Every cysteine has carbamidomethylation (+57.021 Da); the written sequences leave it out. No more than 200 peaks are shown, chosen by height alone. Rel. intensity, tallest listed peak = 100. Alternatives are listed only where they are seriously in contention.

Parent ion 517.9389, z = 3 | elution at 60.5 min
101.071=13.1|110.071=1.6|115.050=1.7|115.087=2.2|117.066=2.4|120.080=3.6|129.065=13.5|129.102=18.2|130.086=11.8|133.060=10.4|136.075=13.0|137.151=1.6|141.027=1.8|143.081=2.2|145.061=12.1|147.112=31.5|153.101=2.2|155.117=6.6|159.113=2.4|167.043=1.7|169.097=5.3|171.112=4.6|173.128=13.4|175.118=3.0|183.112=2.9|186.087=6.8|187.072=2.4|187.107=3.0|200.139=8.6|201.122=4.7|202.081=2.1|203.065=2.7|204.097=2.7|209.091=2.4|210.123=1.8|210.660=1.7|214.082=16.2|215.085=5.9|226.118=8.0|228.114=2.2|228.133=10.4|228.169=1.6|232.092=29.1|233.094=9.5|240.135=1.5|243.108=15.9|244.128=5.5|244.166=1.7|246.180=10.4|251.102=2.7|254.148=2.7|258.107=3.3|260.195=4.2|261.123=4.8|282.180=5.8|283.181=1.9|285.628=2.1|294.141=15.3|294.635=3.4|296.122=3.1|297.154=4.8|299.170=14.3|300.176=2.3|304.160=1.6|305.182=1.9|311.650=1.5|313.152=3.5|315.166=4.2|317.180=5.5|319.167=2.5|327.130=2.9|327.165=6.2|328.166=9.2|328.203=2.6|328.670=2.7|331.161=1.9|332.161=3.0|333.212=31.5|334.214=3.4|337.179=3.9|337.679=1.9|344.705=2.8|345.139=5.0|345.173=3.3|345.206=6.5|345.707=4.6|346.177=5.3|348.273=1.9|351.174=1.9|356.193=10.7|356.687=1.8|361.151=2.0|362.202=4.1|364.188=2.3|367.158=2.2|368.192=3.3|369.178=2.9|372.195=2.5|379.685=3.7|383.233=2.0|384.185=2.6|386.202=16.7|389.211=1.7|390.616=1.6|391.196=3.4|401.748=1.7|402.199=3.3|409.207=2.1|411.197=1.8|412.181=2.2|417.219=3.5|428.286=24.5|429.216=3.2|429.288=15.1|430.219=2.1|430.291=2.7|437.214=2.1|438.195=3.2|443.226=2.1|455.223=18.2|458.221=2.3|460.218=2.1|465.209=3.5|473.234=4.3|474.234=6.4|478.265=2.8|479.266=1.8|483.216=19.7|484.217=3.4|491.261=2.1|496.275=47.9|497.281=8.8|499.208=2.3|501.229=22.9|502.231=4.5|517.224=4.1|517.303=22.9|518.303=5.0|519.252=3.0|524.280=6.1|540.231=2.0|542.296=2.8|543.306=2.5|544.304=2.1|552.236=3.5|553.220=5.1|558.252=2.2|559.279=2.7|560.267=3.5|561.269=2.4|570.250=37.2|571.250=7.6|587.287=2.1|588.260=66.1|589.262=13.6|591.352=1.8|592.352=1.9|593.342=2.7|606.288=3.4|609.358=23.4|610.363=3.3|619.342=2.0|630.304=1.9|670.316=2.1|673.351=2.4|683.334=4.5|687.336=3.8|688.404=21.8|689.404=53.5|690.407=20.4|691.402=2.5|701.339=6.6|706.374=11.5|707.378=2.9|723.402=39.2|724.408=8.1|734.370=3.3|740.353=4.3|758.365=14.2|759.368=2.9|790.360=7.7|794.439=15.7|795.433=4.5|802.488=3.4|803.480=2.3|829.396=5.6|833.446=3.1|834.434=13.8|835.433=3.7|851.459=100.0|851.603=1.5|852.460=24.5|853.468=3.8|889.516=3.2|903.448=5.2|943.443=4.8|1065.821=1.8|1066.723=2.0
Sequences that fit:
- DKAADSIGANLYSVK - 99%
PTMs: none | Molecular formula: C67H110N18O24 | Calculated mass: 1550.7940 Da | Cleavages seen: 13 of 14 | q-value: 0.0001 | Organism: Marchantia polymorpha | Precursor neutral mass: 1550.795 Da
Interpreted peaks: 851.46 y8, 588.26 b6, 496.28 y4, 723.40 y6, 570.25 b6-H2O, 333.21 y3, 147.11 y1, 852.46 y8 iso1, 609.36 y5, 501.23 b5, 483.22 b5-H2O, 129.10 y1-H2O, 386.20 b4, 243.11 internal GAN, 794.44 y7, 299.17 internal ANL, 758.37 b8, 834.43 y8-NH3, 589.26 b6 iso1, 129.07 internal GA, 173.13 internal SI-CO, 101.07 internal GA-CO, 136.08 imm Y, 130.09 y1-NH3, 706.37 y6-NH3, 356.19 internal IGAN, 228.13 internal NL, 246.18 y2, 497.28 y4 iso1, 200.14 internal KA, 724.41 y6 iso1, 226.12 b2-H2O, 571.25 b6-H2O iso1, 186.09 internal AN, 701.34 b7, 829.40 b9, 244.13 b2, 169.10 internal SV-H2O, 346.18 internal LYS-H2O, 345.14 internal AADS, 297.15 b3-H2O, 943.44 b10, 201.12 internal SI, 171.11 internal IG, 502.23 b5 iso1, 683.33 b7-H2O, 473.23 a5, 740.35 b8-H2O, 315.17 b3, 362.20 y6²⁺, 853.47 y8 iso2, 379.69 b8²⁺, 835.43 y8-NH3 iso1, 560.27 a6, 484.22 b5-H2O iso1, 334.21 y3 iso1, 391.20 internal NLY, 294.64 b6²⁺, 368.19 b4-H2O, 258.11 internal AAD, 610.36 y5 iso1, 833.45 y8-H2O, 187.11 internal SV, 183.11 internal SI-H2O, 759.37 b8 iso1, 707.38 y6-NH3 iso1, 369.18 b4-NH3, 478.27 y4-H2O, 251.10 internal YS, 203.07 internal DS, 673.35 a7, 187.07 internal AD, 159.11 internal SV-CO, 561.27 a6 iso1, 364.19 internal LYS, 300.18 internal ANL iso1, 115.09 internal AA-CO, 143.08 internal AA, 285.63 b6-H2O²⁺, 305.18 y5²⁺, 351.17 b7²⁺, 591.35 y5-H2O, 479.27 y4-H2O iso1, 389.21 y7-NH3²⁺, 228.17 y2-H2O
Likely also present: SGSLPYPALK [z=2] - 145.06 b2, 232.09 b3, 260.20 y2, 345.17 b4, 428.29 y4, 688.40 y6

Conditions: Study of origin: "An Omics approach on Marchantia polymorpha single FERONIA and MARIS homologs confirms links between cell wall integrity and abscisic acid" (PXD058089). The sample was taken from Marchantia polymorpha. Experimental condition: run type: fraction series; material: thallus with rhizoids; pooled conditions: Tak-1, Tak-2, Mpfer-1, Mpmri-1; extract: strong cation exchange fractionation; fraction: SCX fraction 5. Protein cleavage by trypsin. The spectra come from Q Exactive Plus, and fragmentation was by HCD.